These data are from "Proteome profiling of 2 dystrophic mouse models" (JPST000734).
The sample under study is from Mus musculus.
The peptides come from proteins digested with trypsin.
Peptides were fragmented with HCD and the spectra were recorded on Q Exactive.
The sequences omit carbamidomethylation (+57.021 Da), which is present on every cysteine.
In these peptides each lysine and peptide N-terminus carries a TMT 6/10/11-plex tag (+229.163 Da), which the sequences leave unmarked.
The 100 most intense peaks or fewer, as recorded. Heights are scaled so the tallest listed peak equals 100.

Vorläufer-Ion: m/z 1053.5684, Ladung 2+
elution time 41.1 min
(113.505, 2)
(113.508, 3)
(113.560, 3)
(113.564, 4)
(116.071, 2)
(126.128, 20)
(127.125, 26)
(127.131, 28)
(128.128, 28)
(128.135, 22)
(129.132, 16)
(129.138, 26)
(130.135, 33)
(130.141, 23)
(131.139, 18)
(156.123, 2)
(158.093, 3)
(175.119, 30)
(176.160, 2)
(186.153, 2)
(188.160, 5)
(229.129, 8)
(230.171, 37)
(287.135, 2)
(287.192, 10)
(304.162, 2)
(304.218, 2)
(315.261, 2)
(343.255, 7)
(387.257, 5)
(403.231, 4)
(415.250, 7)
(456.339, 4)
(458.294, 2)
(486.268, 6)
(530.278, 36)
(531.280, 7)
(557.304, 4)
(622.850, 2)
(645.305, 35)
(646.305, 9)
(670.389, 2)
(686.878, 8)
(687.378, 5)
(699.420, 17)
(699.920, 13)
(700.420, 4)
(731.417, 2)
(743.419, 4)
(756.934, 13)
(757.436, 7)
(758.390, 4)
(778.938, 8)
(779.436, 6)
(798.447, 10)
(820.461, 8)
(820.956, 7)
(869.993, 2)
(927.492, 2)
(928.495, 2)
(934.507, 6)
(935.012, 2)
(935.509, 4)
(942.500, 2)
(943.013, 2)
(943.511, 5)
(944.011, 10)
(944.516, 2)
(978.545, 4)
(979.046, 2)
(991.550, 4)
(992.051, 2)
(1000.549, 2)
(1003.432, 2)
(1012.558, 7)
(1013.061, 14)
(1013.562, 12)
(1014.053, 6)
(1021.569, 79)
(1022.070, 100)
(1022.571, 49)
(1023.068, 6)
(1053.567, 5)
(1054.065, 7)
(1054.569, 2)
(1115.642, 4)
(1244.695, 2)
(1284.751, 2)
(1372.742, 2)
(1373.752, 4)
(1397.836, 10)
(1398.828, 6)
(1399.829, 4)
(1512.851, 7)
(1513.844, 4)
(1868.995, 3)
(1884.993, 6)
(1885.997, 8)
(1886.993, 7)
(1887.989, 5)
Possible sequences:
- GQDDLKEQLAM(ox)VER (prob. 99%)
Formula: C83[13C]8H154N22[15N]2O30S | Precursor error: +1.4 ppm | Matched intensity: 80% | Cleavages seen: 13 of 13 | Species: Mus musculus | Measured neutral mass: 2105.122 Da
Peak assignments: 126.128 [tag reporter]; 127.125 [tag reporter]; 127.131 [tag reporter]; 128.128 [tag reporter]; 128.135 [tag reporter]; 129.132 [tag reporter]; 129.138 [tag reporter]; 130.135 [tag reporter]; 130.141 [tag reporter]; 131.139 [tag reporter]; 158.093 [y1-NH3]; 175.119 [y1]; 230.171 [cleaved tag]; 287.135 [y2-NH3]; 287.192 [b1]; 304.162 [y2]; 387.257 [a2]; 403.231 [y3]; 415.250 [b2]; 486.268 [y4-CH4SO]; 530.278 [b3]; 531.280 [b3 M+1]; 557.304 [y5-CH4SO]; 622.850 [b7^2]; 645.305 [b4]; 646.305 [b4 M+1]; 670.389 [y6-CH4SO]; 686.878 [b8^2]; 687.378 [b8^2 M+1]; 699.420 [y10-CH4SO^2]; 699.920 [y10-CH4SO^2 M+1]; 700.420 [y10-CH4SO^2 M+2]; 731.417 [y10^2]; 743.419 [b9^2]; 758.390 [b5]; 778.938 [b10^2]; 779.436 [b10^2 M+1]; 798.447 [y7-CH4SO]; 927.492 [y8-CH4SO]; 928.495 [y8-CH4SO M+1]; 1021.569 [p-CH4SO^2]; 1022.070 [p-CH4SO^2 M+1]; 1022.571 [p-CH4SO^2 M+2]; 1023.068 [p-CH4SO^2 M+3]; 1053.567 [p^2]; 1054.065 [p^2 M+1]; 1054.569 [p^2 M+2]; 1115.642 [b6]; 1244.695 [b7]; 1284.751 [y9-CH4SO]; 1372.742 [b8]; 1397.836 [y10-CH4SO]; 1398.828 [y10-CH4SO M+1]; 1399.829 [y10-CH4SO M+2]; 1512.851 [y11-CH4SO]; 1513.844 [y11-CH4SO M+1]